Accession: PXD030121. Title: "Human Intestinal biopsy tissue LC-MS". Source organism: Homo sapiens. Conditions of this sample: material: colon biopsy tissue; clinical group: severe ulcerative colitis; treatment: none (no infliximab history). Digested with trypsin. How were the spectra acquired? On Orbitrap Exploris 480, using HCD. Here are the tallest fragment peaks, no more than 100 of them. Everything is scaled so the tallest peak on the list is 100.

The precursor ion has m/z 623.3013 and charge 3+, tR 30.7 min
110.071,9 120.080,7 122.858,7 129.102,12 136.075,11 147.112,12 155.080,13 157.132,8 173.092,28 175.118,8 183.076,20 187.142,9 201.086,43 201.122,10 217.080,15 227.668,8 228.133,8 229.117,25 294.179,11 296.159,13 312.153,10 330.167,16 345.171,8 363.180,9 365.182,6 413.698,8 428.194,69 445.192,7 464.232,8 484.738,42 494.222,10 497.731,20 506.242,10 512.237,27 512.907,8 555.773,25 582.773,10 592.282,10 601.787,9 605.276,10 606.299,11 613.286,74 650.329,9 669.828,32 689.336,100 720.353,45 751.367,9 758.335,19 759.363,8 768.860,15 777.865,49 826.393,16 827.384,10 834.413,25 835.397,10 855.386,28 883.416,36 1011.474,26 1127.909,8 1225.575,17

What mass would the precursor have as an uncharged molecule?
1866.882 Da, found by subtracting 1.00728 from the m/z and multiplying the difference by 3.

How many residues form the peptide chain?
17 residues.

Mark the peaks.
y1+ +R: 175.118
y3+ +GM: 363.180
y4+ +T: 464.232
y5+ +Q: 592.282
y6+ +P: 689.336
y6++: 345.171
y7+ +H: 826.393
y7++: 413.698
y8+ +G: 883.416
y9+ +Q: 1011.474
y9++: 506.242
y10++ +V: 555.773
y11+ +D: 1225.575
y11++: 613.286
y12++ +I: 669.828
y13++ +T: 720.353
y14++ +D: 777.865
y15++ +L: 834.413
b2+ +EA: 201.086
y9-NH3++: 497.731
y14-H2O++: 768.860
b2-H2O+: 183.076
b3-H2O+: 296.159
b5-H2O+: 512.237
a2+: 173.092
int. LD-CO: 201.122
int. DT: 217.080
int. VQ: 228.133
int. LD: 229.117
int. DTID: 445.192
immonium H: 110.071

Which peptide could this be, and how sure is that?
EALDTIDVQGHPQTGMR - very strong

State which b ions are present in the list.
b2.

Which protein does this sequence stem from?
Transforming acidic coiled-coil-containing protein 2 (TACC2, O95359), residues 365 to 381.

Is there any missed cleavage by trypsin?
Zero.

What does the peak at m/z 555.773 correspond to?
The peak at m/z 555.773 comes from y10++, that is, the last 10 residues (VQGHPQTGMR), charge 2+.